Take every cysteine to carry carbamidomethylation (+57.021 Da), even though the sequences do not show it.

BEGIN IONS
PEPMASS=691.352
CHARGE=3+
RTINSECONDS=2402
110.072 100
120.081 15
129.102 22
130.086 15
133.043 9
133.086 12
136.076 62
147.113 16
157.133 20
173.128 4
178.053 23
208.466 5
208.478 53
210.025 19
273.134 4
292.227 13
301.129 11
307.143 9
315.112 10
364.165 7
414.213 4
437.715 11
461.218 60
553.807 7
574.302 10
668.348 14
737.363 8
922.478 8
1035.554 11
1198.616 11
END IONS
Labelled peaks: 147.113: y1, 307.143: y2, 364.165: y3, 461.218: y4, 574.302: y5, 737.363: y6, 437.715: y7^2, 922.478: b7, 1035.554: b8, 1198.616: b9, 668.348: b10^2, 129.102: y1-H2O, 130.086: y1-NH3, 273.134: YH-CO internal, 301.129: YH internal, 315.112: PGC internal, 414.213: LYH internal, 110.072: H immonium, 120.081: F immonium, 133.043: C(cam) immonium, 136.076: Y immonium
ID: NDIRIFYLYHYIPGCK, secure
Mods: only the fixed ones | Cleavages seen: 9 of 15 | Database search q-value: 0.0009 | Precursor neutral mass: 2071.034 Da

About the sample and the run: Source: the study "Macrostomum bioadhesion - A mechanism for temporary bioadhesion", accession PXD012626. The sample material stems from Macrostomum lignano. Enzymatic digestion was performed using trypsin. How were the spectra acquired? On Q Exactive, using HCD.